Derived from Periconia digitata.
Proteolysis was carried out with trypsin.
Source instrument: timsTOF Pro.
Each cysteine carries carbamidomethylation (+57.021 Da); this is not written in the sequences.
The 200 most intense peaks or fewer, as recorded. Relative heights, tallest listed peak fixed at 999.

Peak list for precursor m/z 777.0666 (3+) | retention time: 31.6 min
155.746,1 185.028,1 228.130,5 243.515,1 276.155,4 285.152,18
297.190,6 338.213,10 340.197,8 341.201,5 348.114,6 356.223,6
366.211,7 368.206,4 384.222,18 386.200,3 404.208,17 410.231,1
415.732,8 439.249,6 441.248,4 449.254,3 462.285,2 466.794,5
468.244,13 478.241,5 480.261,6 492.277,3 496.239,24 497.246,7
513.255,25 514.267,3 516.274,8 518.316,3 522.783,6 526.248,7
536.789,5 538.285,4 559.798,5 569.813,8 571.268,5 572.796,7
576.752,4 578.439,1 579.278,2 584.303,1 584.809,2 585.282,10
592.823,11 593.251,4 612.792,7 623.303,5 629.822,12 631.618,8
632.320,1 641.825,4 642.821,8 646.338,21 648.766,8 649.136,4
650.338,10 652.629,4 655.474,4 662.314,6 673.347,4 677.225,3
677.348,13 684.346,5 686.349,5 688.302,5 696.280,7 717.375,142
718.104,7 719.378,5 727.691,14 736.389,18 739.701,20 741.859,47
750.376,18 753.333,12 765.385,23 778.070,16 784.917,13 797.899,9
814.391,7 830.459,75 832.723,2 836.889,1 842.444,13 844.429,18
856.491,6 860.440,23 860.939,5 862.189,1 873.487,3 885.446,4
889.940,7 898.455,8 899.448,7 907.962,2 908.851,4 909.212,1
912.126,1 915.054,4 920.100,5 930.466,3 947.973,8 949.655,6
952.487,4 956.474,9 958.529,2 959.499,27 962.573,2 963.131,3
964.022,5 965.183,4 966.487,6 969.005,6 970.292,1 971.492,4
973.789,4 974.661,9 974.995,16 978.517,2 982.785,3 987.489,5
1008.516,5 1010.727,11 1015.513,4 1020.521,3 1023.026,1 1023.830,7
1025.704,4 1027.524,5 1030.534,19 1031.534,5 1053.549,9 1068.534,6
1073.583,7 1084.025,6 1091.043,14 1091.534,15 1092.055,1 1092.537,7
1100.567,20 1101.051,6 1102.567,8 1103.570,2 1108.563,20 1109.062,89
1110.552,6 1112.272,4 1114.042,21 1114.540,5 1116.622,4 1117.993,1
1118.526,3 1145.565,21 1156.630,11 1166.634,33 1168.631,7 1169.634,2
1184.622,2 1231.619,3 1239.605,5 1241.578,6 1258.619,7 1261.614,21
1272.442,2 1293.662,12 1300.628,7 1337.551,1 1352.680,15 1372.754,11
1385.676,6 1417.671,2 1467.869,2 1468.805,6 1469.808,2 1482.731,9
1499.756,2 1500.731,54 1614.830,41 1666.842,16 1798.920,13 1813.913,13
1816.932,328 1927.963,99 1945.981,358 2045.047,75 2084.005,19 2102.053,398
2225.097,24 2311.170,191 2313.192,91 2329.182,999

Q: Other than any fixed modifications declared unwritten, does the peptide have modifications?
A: No modification to report.

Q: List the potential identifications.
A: LNGVEPNHPLIDAEIAEIQEK [near certain]

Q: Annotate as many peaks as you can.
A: 276.155 -> y(2), 404.208 -> y(3), 646.338 -> y(5), 717.375 -> y(6), 830.459 -> y(7), 415.732 -> y(7) 2+, 959.499 -> y(8), 480.261 -> y(8) 2+, 1030.534 -> y(9), 1145.565 -> y(10), 629.822 -> y(11) 2+, 860.440 -> y(15) 2+, 1816.932 -> y(16), 1945.981 -> y(17), 2045.047 -> y(18), 1023.026 -> y(18) 2+, 2102.053 -> y(19), 1108.563 -> y(20) 2+, 228.130 -> b(2), 285.152 -> b(3), 384.222 -> b(4), 1184.622 -> b(11), 592.823 -> b(11) 2+, 650.338 -> b(12) 2+, 1499.756 -> b(14), 750.376 -> b(14) 2+, 842.444 -> b(16) 2+, 1027.524 -> b(19) 2+, 386.200 -> y(3)-H2O, 1798.920 -> y(16)-H2O, 1927.963 -> y(17)-H2O, 366.211 -> b(4)-H2O, 496.239 -> b(5)-NH3, 1053.549 -> b(10)-H2O, 1166.634 -> b(11)-H2O, 584.303 -> b(11)-NH3 2+, 641.825 -> b(12)-NH3 2+, 1352.680 -> b(13)-H2O, 677.348 -> b(13)-NH3 2+, 1482.731 -> b(14)-NH3, 741.859 -> b(14)-NH3 2+, 1666.842 -> b(16)-NH3, 898.455 -> b(17)-NH3 2+, 2329.182 -> parent, 497.246 -> b(5)-NH3 13C, 860.939 -> y(15) 2+ 13C, 1031.534 -> y(9) 13C

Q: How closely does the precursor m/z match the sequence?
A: That is an error of -7.8 ppm, since the calculated m/z is 777.0727.

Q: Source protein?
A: Major facilitator superfamily (MFS) profile domain-containing protein (PDIGIT_LOCUS10525, A0A9W4XMV5), residues 258 to 278.